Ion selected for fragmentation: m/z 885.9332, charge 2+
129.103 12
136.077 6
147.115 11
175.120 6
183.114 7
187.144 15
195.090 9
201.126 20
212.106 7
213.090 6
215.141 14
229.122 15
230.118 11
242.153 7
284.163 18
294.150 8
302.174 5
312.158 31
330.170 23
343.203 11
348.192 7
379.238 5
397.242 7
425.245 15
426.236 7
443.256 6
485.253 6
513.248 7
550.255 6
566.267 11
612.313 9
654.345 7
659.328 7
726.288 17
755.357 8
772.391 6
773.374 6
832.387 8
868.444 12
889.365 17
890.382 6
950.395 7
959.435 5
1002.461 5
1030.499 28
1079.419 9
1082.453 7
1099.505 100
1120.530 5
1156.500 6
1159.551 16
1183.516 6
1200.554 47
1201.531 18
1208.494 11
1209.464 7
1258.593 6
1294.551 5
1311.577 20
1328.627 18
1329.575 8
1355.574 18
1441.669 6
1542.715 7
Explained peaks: 147.115 y1, 348.192 y3, 566.267 y5, 889.365 y7, 1002.461 y8, 1099.505 y9, 550.255 y9^2+, 1200.554 y10, 1328.627 y11, 229.122 b2, 330.170 b3, 443.256 b4, 129.103 y1-18, 1183.516 y10-17, 1311.577 y11-17, 312.158 b3-18, 425.245 b4-18, 201.126 a2, 302.174 a3, 212.106 int(QT-18), 215.141 int(TL), 230.118 int(QT), 242.153 int(LQ), 343.203 int(TLQ), 136.077 imm(Y)
Best candidate: EVTLQTPLYC[+57.0215]SMNSK (confident)
Modified residues: carbamidomethylation on C10 | Calculated mass: 1769.8328 Da | Explained intensity: 55% | Source protein: CD109 antigen (CD109, Q6YHK3) | Location: 230-244 | Observed mass: 1769.852 Da | Specificity: one end was not made by the enzyme | Order not shown by the fragments: E1-V2, Y9-C10, S11-M12, N13-S14

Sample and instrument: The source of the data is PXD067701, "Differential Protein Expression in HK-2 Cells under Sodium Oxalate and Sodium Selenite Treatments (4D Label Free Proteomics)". organism=Homo sapiens. Sample conditions: strain: HK-2; material: cells. Peptides were produced with trypsin as the protease. The instrument in this experiment was Q Exactive; ions were fragmented by HCD.